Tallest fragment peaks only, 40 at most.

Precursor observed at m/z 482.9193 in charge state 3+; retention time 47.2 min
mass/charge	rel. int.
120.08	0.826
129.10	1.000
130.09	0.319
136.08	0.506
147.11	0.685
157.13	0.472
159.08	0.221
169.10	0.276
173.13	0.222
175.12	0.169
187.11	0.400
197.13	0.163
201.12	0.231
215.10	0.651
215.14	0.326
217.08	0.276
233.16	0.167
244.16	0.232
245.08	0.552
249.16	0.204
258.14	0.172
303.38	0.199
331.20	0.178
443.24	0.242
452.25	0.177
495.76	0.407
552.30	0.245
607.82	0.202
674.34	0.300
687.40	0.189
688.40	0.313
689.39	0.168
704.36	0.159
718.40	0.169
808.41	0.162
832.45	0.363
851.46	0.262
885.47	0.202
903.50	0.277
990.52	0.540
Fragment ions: 147.11 [y1 +K], 718.40 [y6], 832.45 [y7 +N], 903.50 [y8 +A], 452.25 [y8++], 990.52 [y9 +S], 495.76 [y9++], 552.30 [y10++ +L], 674.34 [y12++ +DE], 215.10 [b2 +VD], 129.10 [y1-H2O], 130.09 [y1-NH3], 258.14 [y2-H2O], 885.47 [y8-H2O], 443.24 [y8-H2O++], 607.82 [y11-H2O++], 187.11 [a2], 159.08 [internal SA], 173.13 [internal LS-CO], 201.12 [internal LS], 217.08 [internal DE-CO], 245.08 [internal DE]
Putative peptide: VDELSANNSKLEK, probability 0.99
Calculated mass: 1445.7362 Da | Error: -0.1 ppm | Share of listed intensity explained: 61% | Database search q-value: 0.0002 | Measured neutral mass: 1445.736 Da | Residues whose order the peaks leave open: N8-E12

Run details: Enzyme: trypsin. Acquired with HCD fragmentation.